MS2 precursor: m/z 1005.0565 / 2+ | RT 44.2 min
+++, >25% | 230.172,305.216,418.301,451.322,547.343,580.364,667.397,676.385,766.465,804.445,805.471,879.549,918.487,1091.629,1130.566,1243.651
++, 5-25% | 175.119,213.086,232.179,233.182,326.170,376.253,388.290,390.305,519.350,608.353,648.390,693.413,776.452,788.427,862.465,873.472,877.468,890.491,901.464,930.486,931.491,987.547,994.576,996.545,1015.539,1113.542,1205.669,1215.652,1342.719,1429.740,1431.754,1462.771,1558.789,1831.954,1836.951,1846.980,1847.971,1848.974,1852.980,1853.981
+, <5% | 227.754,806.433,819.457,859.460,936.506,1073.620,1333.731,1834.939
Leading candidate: (+304.21)-LEEQNPDIVSEK(+304.21)
Certainty: 99%
Other possibilities: -
Mods: a TMTpro tag on the N-terminus and a TMTpro tag on K12 | Molecular formula: C75[13C]14H147N17[15N]4O30 | Monoisotopic mass: 2008.0974 Da | Mass error: +0.5 ppm | Share of listed intensity explained: 78% | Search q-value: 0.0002 | Taxon: Homo sapiens | Measured neutral mass: 2008.098 Da | Order taken from the database: none
Explained peaks: 213.09 [int. PD] | 305.22 [whole tag] | 326.17 [int. PDI] | 390.31 [a1] | 418.30 [b1] | 451.32 [y1] | 519.35 [a2] | 547.34 [b2] | 580.36 [y2] | 648.39 [a3] | 667.40 [y3] | 676.39 [b3] | 766.47 [y4] | 776.45 [a4] | 804.45 [b4] | 879.55 [y5] | 890.49 [a5] | 901.46 [b5-NH3] | 918.49 [b5] | 987.55 [a6] | 994.58 [y6] | 996.55 [precursor-NH3²⁺] | 1015.54 [b6] | 1073.62 [y7-H2O] | 1091.63 [y7] | 1113.54 [b7-NH3] | 1130.57 [b7] | 1205.67 [y8] | 1215.65 [a8] | 1243.65 [b8] | 1333.73 [y9] | 1342.72 [b9] | 1429.74 [b10] | 1462.77 [y10] | 1558.79 [b11]

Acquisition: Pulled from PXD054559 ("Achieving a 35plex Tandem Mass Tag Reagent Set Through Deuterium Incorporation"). Source organism: Homo sapiens. Peptides were produced with trypsin as the protease. These are HCD spectra.